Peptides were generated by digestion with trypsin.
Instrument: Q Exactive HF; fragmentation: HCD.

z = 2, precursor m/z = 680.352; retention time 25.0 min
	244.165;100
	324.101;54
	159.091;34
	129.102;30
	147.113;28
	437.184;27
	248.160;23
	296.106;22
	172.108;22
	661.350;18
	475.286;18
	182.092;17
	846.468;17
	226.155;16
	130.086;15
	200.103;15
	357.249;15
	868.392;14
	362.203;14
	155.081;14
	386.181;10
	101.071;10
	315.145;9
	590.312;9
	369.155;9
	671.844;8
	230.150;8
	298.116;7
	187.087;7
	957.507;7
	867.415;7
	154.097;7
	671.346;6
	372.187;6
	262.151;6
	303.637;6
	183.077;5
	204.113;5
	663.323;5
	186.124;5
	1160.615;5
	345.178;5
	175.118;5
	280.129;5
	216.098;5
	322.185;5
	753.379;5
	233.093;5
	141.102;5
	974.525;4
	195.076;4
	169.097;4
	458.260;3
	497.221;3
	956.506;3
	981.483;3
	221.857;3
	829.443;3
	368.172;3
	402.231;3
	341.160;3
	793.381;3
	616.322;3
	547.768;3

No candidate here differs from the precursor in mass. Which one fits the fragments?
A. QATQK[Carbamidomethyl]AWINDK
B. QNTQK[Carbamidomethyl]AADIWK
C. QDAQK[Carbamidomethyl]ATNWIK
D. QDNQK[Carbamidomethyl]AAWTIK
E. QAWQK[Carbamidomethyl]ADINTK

Pick E, QAWQK[Carbamidomethyl]ADINTK. In terms of matched b and y ions, the counts are 4 for A, 2 for B, 2 for C, 2 for D and 11 for E.

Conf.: probable
Marked peaks:
| m/z | ion |
|---|---|
| 101.07 | a1 |
| 129.10 | y1-H2O |
| 130.09 | y1-NH3 |
| 147.11 | y1 |
| 159.09 | imm. W |
| 172.11 | a2 |
| 182.09 | b2-H2O |
| 183.08 | b2-NH3 |
| 200.10 | b2 |
| 216.10 | internal NT |
| 230.15 | y2-H2O |
| 248.16 | y2 |
| 315.15 | internal WQ |
| 345.18 | y3-NH3 |
| 362.20 | y3 |
| 368.17 | b3-H2O |
| 369.16 | b3-NH3 |
| 372.19 | internal K[Carbamidomethyl]AD |
| 386.18 | b3 |
| 458.26 | y4-NH3 |
| 475.29 | y4 |
| 547.77 | b9-H2O++ |
| 590.31 | y5 |
| 616.32 | y10++ |
| 661.35 | y6 |
| 671.35 | p-H2O++ |
| 671.84 | p-NH3++ |
| 829.44 | y7-NH3 |
| 846.47 | y7 |
| 867.42 | b7-H2O |
| 868.39 | b7-NH3 |
| 956.51 | y8-H2O |
| 957.51 | y8-NH3 |
| 974.53 | y8 |
| 981.48 | b8-NH3 |